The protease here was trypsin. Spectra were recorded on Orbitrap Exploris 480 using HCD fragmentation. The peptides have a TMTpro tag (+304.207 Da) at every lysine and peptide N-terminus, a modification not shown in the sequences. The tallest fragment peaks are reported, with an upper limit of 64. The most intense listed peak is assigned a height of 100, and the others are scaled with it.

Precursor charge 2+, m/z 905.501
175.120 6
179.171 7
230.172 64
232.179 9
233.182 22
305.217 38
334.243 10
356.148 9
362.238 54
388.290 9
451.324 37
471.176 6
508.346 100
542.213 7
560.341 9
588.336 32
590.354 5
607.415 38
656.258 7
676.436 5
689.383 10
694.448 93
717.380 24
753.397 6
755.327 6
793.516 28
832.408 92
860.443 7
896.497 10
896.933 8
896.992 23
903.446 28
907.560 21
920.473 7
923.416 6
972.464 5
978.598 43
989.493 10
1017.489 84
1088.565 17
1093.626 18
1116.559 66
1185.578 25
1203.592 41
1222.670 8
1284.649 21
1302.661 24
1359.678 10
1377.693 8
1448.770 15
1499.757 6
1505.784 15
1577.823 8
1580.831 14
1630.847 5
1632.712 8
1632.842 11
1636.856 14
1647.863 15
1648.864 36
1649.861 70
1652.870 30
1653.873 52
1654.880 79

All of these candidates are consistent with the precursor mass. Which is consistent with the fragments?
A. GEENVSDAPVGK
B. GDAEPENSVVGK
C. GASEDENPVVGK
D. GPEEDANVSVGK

GPEEDANVSVGK, candidate D.

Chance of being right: 0.99
Marked peaks: 508.35: y2+, 694.45: y4+, 832.41: b5+, 1017.49: b7+, 1116.56: b8+, 362.24: b1+, 978.60: y7+, 1203.59: b9+, 305.22: whole tag, 607.42: y3+, 451.32: y1+, 588.34: b3+, 903.45: b6+, 793.52: y5+, 1185.58: b9-H2O+, 1302.66: b10+, 717.38: b4+, 896.99: prec-NH3++, 1284.65: b10-H2O+, 907.56: y6+, 1093.63: y8+, 1088.57: a8+, 1448.77: y11+, 896.50: prec-H2O++, 334.24: a1+, 689.38: a4+, 1359.68: b11+, 989.49: a7+, 560.34: a3+, 356.15: internal-PEE, 1222.67: y9+, 542.21: internal-PEEDA, 656.26: internal-PEEDAN, 471.18: internal-PEED, 676.44: y4-H2O+